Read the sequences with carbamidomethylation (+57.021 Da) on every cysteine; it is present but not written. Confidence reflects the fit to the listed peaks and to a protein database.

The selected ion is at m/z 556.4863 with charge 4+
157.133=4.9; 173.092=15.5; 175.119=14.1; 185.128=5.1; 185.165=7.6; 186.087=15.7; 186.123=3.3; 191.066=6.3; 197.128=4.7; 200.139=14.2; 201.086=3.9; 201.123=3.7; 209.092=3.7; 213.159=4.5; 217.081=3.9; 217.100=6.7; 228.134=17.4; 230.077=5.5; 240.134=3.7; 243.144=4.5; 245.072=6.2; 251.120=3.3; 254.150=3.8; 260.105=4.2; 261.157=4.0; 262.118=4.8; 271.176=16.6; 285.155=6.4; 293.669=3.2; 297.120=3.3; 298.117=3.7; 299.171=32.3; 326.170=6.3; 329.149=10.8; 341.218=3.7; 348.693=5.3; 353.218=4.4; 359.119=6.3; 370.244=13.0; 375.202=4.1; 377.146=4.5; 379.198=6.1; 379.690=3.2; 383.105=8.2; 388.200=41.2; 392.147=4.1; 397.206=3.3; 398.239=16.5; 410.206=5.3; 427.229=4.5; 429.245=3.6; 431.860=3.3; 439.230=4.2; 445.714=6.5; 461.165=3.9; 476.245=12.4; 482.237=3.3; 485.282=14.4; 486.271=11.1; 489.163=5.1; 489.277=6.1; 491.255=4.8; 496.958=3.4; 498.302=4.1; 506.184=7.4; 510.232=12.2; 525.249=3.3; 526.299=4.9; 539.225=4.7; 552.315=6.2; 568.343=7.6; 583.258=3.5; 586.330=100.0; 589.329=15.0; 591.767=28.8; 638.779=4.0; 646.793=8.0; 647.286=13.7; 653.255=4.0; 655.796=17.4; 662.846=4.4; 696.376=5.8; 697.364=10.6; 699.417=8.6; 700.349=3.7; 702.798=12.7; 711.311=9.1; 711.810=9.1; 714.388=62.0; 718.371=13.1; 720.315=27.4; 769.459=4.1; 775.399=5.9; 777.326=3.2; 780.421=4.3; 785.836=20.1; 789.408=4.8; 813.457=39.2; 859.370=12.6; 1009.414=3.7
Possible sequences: {"FNDEFMEQYEDHRGYSR": 0.99}
Modified residues: none
Mass error: +1.7 ppm
Bonds covered: 12 of 16
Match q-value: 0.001
Measured neutral mass: 2221.916 Da
Residues whose order the peaks leave open: F1-N2, H12-R13, G14-S16
Identified fragments: [(388.20, "y6++"), (591.77, "y9++"), (720.32, "y11++"), (785.84, "y12++"), (655.80, "y10++"), (175.12, "y1+"), (647.29, "y10-NH3++"), (859.37, "y13++"), (510.23, "y8++"), (711.81, "y11-NH3++"), (711.31, "y11-H2O++"), (646.79, "y10-H2O++"), (506.18, "b4+"), (445.71, "y7++"), (359.12, "int NDE"), (379.20, "y6-H2O++"), (775.40, "y6+"), (489.16, "b4-NH3+"), (262.12, "b2+"), (377.15, "b3+"), (392.15, "int DEF"), (653.26, "b5+"), (583.26, "y9-NH3++"), (482.24, "y4+"), (379.69, "y6-NH3++"), (777.33, "y12-NH3++")]

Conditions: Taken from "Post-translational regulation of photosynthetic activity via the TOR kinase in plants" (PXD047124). The sample originates from Nicotiana benthamiana. The study asks how TOR kinase regulates the chloroplast ppGpp synthase RSH3. Proteomic runs in Nicotiana benthamiana leaves test proximity labelling of proteins by TurboID-LST8 against a TurboID-YFP control (with or without co-expressed RSH3-GFP, 30 min or 2 h biotin). They also map phosphosites on immunoprecipitated RSH3 N-terminal region-GFP after TOR inhibition with AZD-8055 or a mock control. Sample details: material: leaf; treatment: AZD-8055 (TOR inhibitor); dose: 10 µM. The proteins had been digested by trypsin. Acquisition details: instrument Q Exactive, fragmentation HCD.